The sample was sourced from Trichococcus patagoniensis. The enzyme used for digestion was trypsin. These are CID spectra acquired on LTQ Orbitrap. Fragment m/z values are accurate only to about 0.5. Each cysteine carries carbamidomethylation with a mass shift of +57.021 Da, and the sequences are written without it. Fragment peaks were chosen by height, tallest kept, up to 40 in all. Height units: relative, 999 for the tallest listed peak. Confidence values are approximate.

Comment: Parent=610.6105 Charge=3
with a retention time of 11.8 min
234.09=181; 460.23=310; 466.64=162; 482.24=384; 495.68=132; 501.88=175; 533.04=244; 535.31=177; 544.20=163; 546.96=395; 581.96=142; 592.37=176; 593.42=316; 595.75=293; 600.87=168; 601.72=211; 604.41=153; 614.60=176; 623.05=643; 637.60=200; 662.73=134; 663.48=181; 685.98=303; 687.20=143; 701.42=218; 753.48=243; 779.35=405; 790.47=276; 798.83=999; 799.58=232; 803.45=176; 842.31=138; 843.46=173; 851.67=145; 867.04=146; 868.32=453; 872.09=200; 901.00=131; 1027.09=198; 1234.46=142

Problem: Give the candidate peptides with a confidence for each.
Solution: SGKRPGGYCEDYPESK (confident)

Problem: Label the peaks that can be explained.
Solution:
| m/z | ion |
|---|---|
| 234.09 | y2 |
| 460.23 | y4 |
| 623.05 | y5 |
| 701.42 | y12^2+ |
| 779.35 | y13^2+ |
| 843.46 | y14^2+ |
| 872.09 | y15^2+ |
| 803.45 | b8 |
| 482.24 | b9^2+ |
| 546.96 | b10^2+ |
| 604.41 | b11^2+ |
| 685.98 | b12^2+ |
| 798.83 | b14^2+ |
| 533.04 | b14^3+ |
| 842.31 | b15^2+ |